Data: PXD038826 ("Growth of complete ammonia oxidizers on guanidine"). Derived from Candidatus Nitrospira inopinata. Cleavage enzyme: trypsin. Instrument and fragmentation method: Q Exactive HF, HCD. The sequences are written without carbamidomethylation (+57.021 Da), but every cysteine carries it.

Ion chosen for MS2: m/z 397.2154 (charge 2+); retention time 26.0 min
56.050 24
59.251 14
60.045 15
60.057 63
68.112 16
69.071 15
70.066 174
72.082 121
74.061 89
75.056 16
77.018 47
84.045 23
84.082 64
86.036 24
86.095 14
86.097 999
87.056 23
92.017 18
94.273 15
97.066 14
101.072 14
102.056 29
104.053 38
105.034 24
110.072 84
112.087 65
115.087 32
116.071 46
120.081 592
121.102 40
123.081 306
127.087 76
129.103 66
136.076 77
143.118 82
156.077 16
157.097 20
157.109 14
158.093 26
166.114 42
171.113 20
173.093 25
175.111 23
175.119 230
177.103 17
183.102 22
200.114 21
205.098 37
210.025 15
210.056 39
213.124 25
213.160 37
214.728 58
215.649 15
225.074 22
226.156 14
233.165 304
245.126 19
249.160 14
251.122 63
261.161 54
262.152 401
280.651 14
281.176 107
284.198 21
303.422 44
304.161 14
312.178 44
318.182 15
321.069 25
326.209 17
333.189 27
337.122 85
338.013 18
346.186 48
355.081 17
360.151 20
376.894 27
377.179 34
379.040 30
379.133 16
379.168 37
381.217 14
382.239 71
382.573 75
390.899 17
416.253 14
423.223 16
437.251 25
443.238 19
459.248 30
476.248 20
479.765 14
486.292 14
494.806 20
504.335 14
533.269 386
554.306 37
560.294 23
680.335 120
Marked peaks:
m/z 60.05: immonium S
m/z 72.08: immonium V
m/z 86.10: immonium L/I
m/z 112.09: immonium R-NH3
m/z 120.08: immonium F
m/z 129.10: internal-GV-CO
m/z 157.10: internal-GV
m/z 157.11: y1-H2O
m/z 158.09: y1-NH3
m/z 175.12: y1
m/z 177.10: internal-FG-CO
m/z 205.10: internal-FG
m/z 233.17: a2
m/z 245.13: y2-NH3
m/z 261.16: b2
m/z 262.15: y2
m/z 318.18: b3
m/z 360.15: y3-NH3
m/z 377.18: y3
m/z 476.25: y4
m/z 533.27: y5
m/z 680.34: y6
Sequence: LFGVDSR
Probability correct: 99%
Modified residues: none
Formula: C35H56N10O11
Theoretical neutral mass: 792.4130 Da
Explained intensity: 55%
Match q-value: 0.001
Protein match: Putative ABC-type transport system, ATP binding component (NITINOP_0654, A0A0S4KQJ9)
Residues: 70-76
Protein's organism: Candidatus Nitrospira
Measured neutral mass: 792.416 Da